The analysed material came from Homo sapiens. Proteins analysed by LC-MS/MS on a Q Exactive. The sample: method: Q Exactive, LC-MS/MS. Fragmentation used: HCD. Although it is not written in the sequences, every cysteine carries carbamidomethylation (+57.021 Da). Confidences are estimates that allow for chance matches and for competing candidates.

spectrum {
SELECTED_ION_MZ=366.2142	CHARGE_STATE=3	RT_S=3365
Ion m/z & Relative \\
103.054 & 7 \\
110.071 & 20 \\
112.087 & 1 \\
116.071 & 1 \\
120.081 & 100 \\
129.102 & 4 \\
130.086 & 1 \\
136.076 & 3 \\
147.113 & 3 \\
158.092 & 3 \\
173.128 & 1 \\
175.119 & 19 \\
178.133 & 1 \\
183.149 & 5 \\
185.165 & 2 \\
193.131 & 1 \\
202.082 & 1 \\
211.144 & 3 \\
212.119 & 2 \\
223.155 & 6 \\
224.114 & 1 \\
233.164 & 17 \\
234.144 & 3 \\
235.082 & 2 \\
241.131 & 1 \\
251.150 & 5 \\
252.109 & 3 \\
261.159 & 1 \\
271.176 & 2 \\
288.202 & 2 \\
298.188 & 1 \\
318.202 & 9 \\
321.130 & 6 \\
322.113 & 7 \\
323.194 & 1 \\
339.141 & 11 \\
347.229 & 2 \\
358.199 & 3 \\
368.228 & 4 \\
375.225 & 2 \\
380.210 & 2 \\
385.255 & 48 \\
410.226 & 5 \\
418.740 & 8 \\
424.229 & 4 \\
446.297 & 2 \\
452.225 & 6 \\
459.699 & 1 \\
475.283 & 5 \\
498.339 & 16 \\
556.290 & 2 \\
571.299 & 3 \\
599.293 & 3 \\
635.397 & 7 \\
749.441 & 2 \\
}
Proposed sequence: FLSNHIPLR
Posterior probability: 99%
Modified residues: none
Calculated mass: 1095.6189 Da
Cleavages seen: 8 of 8
From protein: UDP-glucose:glycoprotein glucosyltransferase 1 (UGGT1, Q9NYU2)
Protein's organism: Homo sapiens
Precursor neutral mass: 1095.621 Da
Residues whose order the peaks leave open: none
Peak identities:
120.08 immonium F
385.26 y3
110.07 immonium H
175.12 y1
233.16 a2
498.34 y4
339.14 int(SNH)
318.20 y5++
418.74 y7++
635.40 y5
223.16 int(HI-CO)
321.13 int(SNH-H2O)
452.23 int(LSNH)
410.23 y7-NH3++
183.15 int(IP-CO)
251.15 int(HI)
475.28 y8++
368.23 y3-NH3
211.14 int(IP)
158.09 y1-NH3
599.29 b5
571.30 a5
252.11 int(NH)
749.44 y6
375.23 y6++
271.18 y2-NH3
288.20 y2
193.13 y3++
112.09 immonium R-NH3
261.16 b2
224.11 int(NH-CO)
202.08 int(SN)